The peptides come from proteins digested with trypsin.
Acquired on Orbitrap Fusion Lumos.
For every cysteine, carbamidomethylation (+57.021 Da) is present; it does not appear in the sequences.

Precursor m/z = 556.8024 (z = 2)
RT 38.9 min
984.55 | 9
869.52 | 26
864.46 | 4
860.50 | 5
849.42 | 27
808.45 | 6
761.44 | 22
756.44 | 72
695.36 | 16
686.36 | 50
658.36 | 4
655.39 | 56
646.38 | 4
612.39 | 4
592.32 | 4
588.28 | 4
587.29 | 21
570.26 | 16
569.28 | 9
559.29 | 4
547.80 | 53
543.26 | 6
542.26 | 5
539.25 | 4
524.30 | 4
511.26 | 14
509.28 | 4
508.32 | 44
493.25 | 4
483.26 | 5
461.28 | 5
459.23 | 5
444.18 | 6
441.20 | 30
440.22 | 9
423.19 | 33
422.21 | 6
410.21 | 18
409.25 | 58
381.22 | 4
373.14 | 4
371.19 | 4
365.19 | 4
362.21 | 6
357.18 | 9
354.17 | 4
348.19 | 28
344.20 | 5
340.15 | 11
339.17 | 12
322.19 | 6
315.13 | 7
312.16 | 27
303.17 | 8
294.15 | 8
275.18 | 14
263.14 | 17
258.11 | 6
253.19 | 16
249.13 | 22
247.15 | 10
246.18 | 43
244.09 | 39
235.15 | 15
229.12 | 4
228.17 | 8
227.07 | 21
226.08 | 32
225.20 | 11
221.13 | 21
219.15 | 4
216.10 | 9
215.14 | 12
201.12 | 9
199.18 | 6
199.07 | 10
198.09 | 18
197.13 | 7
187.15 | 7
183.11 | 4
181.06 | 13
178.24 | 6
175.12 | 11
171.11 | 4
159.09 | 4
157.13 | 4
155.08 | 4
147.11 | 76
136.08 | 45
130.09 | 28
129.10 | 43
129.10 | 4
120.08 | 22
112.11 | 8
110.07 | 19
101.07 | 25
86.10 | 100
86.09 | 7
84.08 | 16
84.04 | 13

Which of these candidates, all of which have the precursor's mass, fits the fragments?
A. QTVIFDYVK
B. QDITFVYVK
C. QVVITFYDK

B, peptide QDITFVYVK. Ion types: b and y; matched: 4 for A, 10 for B and 2 for C.

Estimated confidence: 99%
Fragment ions:
| m/z | ion |
|---|---|
| 84.04 | imm. Q-NH3 |
| 84.08 | imm. K-NH3 |
| 86.10 | imm. L/I |
| 101.07 | a(1) |
| 120.08 | imm. F |
| 129.10 | y(1)-H2O |
| 130.09 | y(1)-NH3 |
| 136.08 | imm. Y |
| 147.11 | y(1) |
| 187.15 | int. IT-CO |
| 197.13 | int. IT-H2O |
| 201.12 | int. DI-CO |
| 215.14 | int. IT |
| 216.10 | a(2) |
| 219.15 | int. FV-CO |
| 221.13 | int. TF-CO |
| 226.08 | b(2)-H2O |
| 227.07 | b(2)-NH3 |
| 228.17 | y(2)-H2O |
| 229.12 | int. DI |
| 235.15 | int. VY-CO |
| 244.09 | b(2) |
| 246.18 | y(2) |
| 247.15 | int. FV |
| 249.13 | int. TF |
| 263.14 | int. VY |
| 339.17 | b(3)-H2O |
| 340.15 | b(3)-NH3 |
| 344.20 | int. ITF-H2O |
| 348.19 | int. TFV |
| 357.18 | b(3) |
| 362.21 | int. ITF |
| 409.25 | y(3) |
| 410.21 | int. FVY |
| 440.22 | b(4)-H2O |
| 441.20 | b(4)-NH3 |
| 461.28 | int. ITFV |
| 508.32 | y(4) |
| 509.28 | int. FVYV |
| 511.26 | int. TFVY |
| 547.80 | p-H2O^2 |
| 587.29 | b(5)-H2O |
| 588.28 | b(5)-NH3 |
| 655.39 | y(5) |
| 686.36 | b(6)-H2O |
| 756.44 | y(6) |
| 849.42 | b(7)-H2O |
| 869.52 | y(7) |
| 984.55 | y(8) |